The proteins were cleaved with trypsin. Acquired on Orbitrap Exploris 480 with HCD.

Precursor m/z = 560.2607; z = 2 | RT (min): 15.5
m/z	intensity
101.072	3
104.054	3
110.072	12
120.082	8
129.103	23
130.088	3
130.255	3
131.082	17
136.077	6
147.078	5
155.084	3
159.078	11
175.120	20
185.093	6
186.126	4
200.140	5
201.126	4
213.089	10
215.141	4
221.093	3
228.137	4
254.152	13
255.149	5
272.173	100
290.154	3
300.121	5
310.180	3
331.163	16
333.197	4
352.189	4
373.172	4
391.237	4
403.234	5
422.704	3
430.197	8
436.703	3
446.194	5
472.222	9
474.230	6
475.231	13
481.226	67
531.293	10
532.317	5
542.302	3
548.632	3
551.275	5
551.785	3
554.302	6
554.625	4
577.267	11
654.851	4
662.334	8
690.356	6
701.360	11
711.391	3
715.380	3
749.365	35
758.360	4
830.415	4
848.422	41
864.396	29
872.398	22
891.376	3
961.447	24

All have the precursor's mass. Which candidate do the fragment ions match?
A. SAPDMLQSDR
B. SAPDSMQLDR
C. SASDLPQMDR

Choose B, SAPDSMQLDR. In terms of matched b and y ions, the counts are 6 for A, 9 for B and 4 for C.

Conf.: very high, 99%
Peak annotations: 101.072 [imm(Q)] | 104.054 [imm(M)] | 131.082 [a2] | 159.078 [b2] | 175.120 [y1] | 228.137 [a3] | 300.121 [int. PDS] | 403.234 [y3] | 472.222 [y8-H2O^2] | 481.226 [y8^2] | 531.293 [y4] | 662.334 [y5] | 749.365 [y6] | 864.396 [y7] | 961.447 [y8]